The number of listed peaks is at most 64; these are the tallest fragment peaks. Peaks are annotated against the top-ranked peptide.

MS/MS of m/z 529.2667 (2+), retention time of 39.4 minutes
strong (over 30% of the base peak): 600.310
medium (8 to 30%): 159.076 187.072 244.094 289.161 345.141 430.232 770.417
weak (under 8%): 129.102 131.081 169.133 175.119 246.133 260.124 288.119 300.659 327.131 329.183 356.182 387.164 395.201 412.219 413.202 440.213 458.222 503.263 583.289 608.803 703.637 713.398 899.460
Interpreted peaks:
a2: 131.081
b2: 159.076
y1: 175.119
internal GE: 187.072
internal GEG: 244.094
a3: 260.124
b3: 288.119
y2: 289.161
y5^2: 300.659
b4-18: 327.131
b4: 345.141
y3-17: 387.164
a5: 430.232
b5-18: 440.213
b5: 458.222
y4: 503.263
y5-17: 583.289
y5: 600.310
y6: 713.398
y7: 770.417
y8: 899.460
Peptide matches:
  TGEGLPVDNR (99%)
Modified residues: none
Matched intensity: 87%
Bond coverage: 7 of 9
From protein: Vitellogenin (RvY_01073-1, A0A1D1UL42)

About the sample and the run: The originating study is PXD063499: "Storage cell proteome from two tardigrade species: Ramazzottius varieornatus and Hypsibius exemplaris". Species in the dataset: Ramazzottius varieornatus and Hypsibius exemplaris. Conditions of this sample: material: storage cells; treatment: starved 48 h. Enzyme: trypsin. The instrument in this experiment was Orbitrap Exploris 480; ions were fragmented by HCD.